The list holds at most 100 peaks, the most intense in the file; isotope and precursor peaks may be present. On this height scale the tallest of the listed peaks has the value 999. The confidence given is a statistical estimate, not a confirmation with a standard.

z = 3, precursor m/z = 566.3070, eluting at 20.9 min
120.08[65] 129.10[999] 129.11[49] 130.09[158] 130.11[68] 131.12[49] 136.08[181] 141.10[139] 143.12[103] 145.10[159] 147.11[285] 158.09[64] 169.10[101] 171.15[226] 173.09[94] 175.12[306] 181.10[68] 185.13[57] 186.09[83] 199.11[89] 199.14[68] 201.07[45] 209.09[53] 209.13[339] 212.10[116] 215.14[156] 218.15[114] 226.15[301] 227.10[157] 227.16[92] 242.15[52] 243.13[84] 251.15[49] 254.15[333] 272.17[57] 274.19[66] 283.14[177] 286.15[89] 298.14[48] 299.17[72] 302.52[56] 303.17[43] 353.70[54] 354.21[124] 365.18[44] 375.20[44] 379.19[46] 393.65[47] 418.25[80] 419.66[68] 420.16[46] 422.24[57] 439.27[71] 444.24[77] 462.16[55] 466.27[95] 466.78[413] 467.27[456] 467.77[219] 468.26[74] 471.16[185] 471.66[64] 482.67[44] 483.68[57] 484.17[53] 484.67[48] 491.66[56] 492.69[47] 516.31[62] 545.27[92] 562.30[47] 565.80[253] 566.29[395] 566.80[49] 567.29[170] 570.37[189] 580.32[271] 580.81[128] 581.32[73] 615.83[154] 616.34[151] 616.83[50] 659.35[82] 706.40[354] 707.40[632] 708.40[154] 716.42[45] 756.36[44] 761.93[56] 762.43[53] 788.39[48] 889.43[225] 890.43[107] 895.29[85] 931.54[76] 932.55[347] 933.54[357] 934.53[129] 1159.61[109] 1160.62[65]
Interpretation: APNALAPEPEHPKGIR
Estimated probability: 99%
Modified residues: none
Elemental formula: C75H121N23O22
Matched intensity: 21%
Backbone bonds with an ion: 8 of 15
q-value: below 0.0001
Peaks accounted for:
mz,ion
129.11,imm. R
141.10,a2
158.09,y1-NH3
169.10,b2
175.12,y1
283.14,b3
298.14,APE internal
299.17,NAL internal
354.21,y6^2
439.27,a5
467.27,b5
570.37,y5
580.32,y10^2
615.83,y11^2
616.34,y11^2+i
933.54,y8
1159.61,y10
1160.62,y10+i

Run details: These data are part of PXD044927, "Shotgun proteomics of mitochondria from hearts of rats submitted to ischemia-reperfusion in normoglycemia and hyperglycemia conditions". The sample originates from Rattus norvegicus. Study of how hyperglycemia affects heart sensitivity to ischemia-reperfusion. Isolated rat hearts were perfused ex vivo with normoglycemic or hyperglycemic Krebs-Henseleit buffer and submitted to ischemia-reperfusion, and cardiac mitochondria were analysed by label-free shotgun proteomics. Experimental condition: material: cardiac mitochondria; treatment: ex vivo ischemia-reperfusion; medium: hyperglycemic Krebs-Henseleit buffer. Digestion enzyme: trypsin. The instrument was Q Exactive HF.